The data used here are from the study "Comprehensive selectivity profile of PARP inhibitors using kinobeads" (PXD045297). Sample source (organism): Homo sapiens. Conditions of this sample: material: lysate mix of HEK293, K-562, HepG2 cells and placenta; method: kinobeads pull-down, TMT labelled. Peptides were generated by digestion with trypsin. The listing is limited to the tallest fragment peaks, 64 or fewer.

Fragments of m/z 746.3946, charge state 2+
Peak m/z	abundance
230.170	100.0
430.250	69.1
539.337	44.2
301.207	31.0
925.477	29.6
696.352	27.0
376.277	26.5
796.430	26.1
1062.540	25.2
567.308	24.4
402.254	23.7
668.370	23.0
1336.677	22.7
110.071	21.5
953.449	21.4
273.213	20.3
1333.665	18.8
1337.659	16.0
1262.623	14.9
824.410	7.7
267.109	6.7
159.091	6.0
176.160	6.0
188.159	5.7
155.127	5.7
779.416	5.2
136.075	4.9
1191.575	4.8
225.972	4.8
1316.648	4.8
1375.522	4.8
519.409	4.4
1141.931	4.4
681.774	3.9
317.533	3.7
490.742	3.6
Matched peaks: 376.277 y1, 539.337 y2, 668.370 y3, 796.430 y4, 925.477 y5, 1062.540 y6, 1191.575 y7, 301.207 b1, 430.250 b2, 567.308 b3, 696.352 b4, 824.410 b5, 953.449 b6, 779.416 y4-NH3, 273.213 a1, 402.254 a2, 267.109 int EH, 110.071 immonium H, 136.075 immonium Y, 230.170 intact tag
Top hit: (+229.16)-AEHEQEYK(+229.16)
Chance of being right: 99%
Elemental formula: C60[13C]8H104N14[15N]2O21
Monoisotopic mass: 1490.7771 Da
Bond coverage: 7 of 7
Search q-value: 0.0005
Protein: Isoform 2 of TRAF2 and NCK-interacting protein kinase (TNIK, Q9UKE5-2)
Organism: Homo sapiens
Precursor neutral mass: 1490.775 Da
Stretches of unproven order: none